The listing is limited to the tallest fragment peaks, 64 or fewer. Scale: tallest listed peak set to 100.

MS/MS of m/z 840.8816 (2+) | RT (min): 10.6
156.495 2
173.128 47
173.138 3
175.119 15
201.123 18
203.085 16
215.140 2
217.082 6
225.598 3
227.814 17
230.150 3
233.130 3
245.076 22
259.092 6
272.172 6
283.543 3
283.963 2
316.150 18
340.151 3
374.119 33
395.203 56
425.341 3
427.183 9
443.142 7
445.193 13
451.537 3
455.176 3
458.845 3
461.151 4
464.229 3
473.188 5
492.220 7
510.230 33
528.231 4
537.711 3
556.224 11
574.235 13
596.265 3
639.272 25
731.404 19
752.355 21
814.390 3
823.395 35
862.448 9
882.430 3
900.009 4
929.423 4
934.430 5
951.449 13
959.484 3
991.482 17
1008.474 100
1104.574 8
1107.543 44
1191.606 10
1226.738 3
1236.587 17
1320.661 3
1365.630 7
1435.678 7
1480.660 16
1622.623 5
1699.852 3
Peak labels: y1 (175.12); y3 (395.20); y4 (510.23); y5 (639.27); y6 (752.36); y7 (823.40); y8 (951.45); y9 (1008.47); y10 (1107.54); y11 (1236.59); y12 (1365.63); y13 (1480.66); b2 (201.12); b3 (316.15); b4 (445.19); b5 (574.24); b9 (929.42); y4-18 (492.22); y8-17 (934.43); b4-18 (427.18); b5-18 (556.22); a2 (173.13); int. DE-28 (217.08); int. DE (245.08); int. EE (259.09); int. DEE (374.12); int. DEEV (473.19)
ID: SIDEEVGQAIEDGYR, probability 0.90
Molecular formula: C70H109N19O29
Mass error: -9.0 ppm
Explained intensity: 76%
Backbone bonds with an ion: 12 of 14
Neutral mass: 1679.749 Da
Order not fixed by the main ion series: S1-I2, G13-Y14

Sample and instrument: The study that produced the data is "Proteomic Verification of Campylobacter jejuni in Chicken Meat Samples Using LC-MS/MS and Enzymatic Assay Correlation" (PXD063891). Recorded for this sample: material: bacterial colonies isolated from retail chicken meat; medium: selective agar, microaerobic, 37 °C; extract: whole-cell lysate, in-gel trypsin digest. Proteins were subjected to digestion with trypsin. The experiment used Orbitrap Exploris 240 as its mass spectrometer.